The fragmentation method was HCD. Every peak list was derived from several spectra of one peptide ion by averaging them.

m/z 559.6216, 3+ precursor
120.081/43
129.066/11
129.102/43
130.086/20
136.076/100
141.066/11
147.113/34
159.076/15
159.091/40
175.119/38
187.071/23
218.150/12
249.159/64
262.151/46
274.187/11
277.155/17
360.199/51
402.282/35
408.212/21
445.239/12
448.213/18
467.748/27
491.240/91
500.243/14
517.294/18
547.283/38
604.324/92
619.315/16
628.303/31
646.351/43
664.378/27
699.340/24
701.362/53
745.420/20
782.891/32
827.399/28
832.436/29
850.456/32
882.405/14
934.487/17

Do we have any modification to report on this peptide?
No modifications to list.

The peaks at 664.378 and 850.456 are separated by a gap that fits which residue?
Subtraction gives 186.078, which matches the residue mass of tryptophan (W) (186.079).

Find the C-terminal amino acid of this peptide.
K = lysine.

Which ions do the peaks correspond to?
ion	m/z
y1 +K	147.113
y3 +VR	402.282
y5 +FD	664.378
y6 +W	850.456
b4	500.243
b5 +Q	628.303
b6 +A	699.340
b7 +Q	827.399
y1-H2O	129.102
y1-NH3	130.086
imm. F	120.081
imm. W	159.091

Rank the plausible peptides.
ERDVQAQWFDVRK
Assignment confidence: 99%

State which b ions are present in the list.
b4, b5, b6 and b7.

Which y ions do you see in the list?
y1, y3, y5 and y6.

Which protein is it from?
Lysine-sensitive aspartokinase 3 (lysC, P08660), residues 132 to 144.